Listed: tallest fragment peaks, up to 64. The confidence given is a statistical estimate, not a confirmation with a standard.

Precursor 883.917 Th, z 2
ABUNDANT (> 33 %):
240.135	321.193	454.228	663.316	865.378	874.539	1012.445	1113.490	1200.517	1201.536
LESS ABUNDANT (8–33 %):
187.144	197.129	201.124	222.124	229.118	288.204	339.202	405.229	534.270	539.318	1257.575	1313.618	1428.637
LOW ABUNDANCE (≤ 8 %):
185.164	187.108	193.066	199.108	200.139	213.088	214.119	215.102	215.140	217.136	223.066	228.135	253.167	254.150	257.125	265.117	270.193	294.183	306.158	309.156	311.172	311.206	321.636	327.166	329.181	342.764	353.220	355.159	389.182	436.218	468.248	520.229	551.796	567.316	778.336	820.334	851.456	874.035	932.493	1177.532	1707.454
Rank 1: [-17.0265]-QKVDLSTFSDEEVMR
Posterior probability: 99%
Modified residues: cyclisation to pyroglutamate on the N-terminus
Matched intensity: 66%
Backbone bonds with an ion: 12 of 14
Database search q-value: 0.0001
Observed mass: 1765.819 Da
Residues whose order the peaks leave open: Q1-K2, M14-R15
Labelled peaks: {"306.158": "y2", "405.229": "y3", "534.270": "y4", "663.316": "y5", "778.336": "y6", "865.378": "y7", "1012.445": "y8", "1113.490": "y9", "1200.517": "y10", "1313.618": "y11", "1428.637": "y12", "240.135": "b2", "339.202": "b3", "454.228": "b4", "567.316": "b5", "222.124": "b2-H2O", "321.193": "b3-H2O", "436.218": "b4-H2O", "311.206": "a3", "539.318": "a5", "187.108": "int. VD-CO", "201.124": "int. LS", "215.102": "int. VD", "229.118": "int. DL"}

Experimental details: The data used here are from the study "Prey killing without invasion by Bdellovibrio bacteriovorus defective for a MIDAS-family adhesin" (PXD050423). Conditions of this sample: organism: Escherichia coli prey with Bdellovibrio bacteriovorus predator; strain: B. bacteriovorus HD100 Δbd0875 on E. coli S17-1; material: empty bdelloplasts enriched by Percoll gradient; genotype: predator deletion of bd0875 (MIDAS adhesin). For digestion, trypsin was used. Spectra from Q Exactive, fragmentation method HCD.